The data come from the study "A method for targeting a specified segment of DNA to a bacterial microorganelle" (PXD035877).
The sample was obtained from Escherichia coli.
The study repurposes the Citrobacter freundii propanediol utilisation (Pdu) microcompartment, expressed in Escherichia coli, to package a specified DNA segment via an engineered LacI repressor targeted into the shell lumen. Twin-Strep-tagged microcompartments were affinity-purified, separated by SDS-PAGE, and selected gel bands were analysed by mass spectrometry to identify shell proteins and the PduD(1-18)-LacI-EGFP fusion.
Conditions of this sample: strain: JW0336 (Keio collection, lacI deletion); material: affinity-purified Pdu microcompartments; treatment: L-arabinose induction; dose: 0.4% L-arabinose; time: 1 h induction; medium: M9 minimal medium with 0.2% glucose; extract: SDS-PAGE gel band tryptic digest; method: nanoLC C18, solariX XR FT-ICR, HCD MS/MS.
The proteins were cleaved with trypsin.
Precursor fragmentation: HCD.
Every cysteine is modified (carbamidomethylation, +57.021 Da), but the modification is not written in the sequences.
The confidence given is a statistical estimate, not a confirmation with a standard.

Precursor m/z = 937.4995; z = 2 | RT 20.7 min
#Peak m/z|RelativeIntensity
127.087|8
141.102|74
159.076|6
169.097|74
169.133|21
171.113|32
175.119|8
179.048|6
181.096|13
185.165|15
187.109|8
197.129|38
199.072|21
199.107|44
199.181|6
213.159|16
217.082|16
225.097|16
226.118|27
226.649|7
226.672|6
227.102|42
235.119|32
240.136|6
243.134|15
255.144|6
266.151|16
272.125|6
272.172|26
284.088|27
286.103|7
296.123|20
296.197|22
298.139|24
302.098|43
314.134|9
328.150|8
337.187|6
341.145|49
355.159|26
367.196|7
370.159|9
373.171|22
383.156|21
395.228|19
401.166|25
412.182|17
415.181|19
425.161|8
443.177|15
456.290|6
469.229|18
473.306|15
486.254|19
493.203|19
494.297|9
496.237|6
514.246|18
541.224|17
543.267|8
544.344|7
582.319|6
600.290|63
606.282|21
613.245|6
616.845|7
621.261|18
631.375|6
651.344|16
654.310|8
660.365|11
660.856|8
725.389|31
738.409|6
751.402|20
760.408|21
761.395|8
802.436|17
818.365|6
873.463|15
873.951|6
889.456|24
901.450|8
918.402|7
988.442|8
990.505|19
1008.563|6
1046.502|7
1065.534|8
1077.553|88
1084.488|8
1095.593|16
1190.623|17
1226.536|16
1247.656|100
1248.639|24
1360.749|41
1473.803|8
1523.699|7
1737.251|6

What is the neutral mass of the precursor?
1872.984 Da, found by subtracting 1.00728 from the m/z and multiplying the difference by 2.

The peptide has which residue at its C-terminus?
It is lysine (K).

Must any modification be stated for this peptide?
No modification to report.

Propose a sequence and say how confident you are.
EGDVLLGISTSGNSANVIK
Estimated probability: 99%

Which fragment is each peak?
159.076 a2; 272.125 int GDV; 284.088 b3-18; 302.098 b3; 373.171 a4; 383.156 b4-18; 401.166 b4; 456.290 y4-17; 473.306 y4; 486.254 a5; 496.237 b5-18; 514.246 b5; 544.344 y5; 631.375 y6; 802.436 y8; 889.456 y9; 990.505 y10; 1077.553 y11; 1190.623 y12; 1247.656 y13; 1360.749 y14; 1473.803 y15